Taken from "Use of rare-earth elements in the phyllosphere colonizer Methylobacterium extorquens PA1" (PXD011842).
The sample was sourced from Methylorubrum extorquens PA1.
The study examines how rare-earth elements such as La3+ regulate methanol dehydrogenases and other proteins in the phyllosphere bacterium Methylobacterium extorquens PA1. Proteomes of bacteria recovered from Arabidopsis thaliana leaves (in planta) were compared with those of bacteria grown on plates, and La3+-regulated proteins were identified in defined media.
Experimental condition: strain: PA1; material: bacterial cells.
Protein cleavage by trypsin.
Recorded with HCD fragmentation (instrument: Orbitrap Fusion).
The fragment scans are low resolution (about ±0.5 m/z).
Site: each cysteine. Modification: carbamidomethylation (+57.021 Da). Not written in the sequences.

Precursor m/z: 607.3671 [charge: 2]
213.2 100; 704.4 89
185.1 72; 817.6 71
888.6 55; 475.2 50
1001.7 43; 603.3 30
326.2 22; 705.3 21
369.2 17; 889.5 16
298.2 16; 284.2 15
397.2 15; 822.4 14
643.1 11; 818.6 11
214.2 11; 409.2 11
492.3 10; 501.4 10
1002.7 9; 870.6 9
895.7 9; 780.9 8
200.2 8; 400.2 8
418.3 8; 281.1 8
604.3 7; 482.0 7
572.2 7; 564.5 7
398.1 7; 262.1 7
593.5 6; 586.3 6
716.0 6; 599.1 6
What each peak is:
262.1  y2 +SR
418.3  y4 +GV
475.2  y5 +G
603.3  y6 +Q
704.4  y7 +T
817.6  y8 +L
409.2  y8²⁺
888.6  y9 +A
1001.7  y10 +L
501.4  y10²⁺
213.2  b2 +VL
326.2  b3 +L
397.2  b4 +A
586.3  y6-NH3
870.6  y9-H2O
492.3  b5-H2O
593.5  b6-H2O
185.1  a2
298.2  a3
369.2  a4
604.3  y6+i
705.3  y7+i
818.6  y8+i
889.5  y9+i
1002.7  y10+i
Candidate peptides:
#1 VLLALTQGGVSR [very high, 99%]
Calculated mass: 1212.7190 Da; Intensity explained: 84%; Bond coverage: 8 of 11; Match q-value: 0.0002; Order not fixed by the main ion series: V1-L2, G9-V10, S11-R12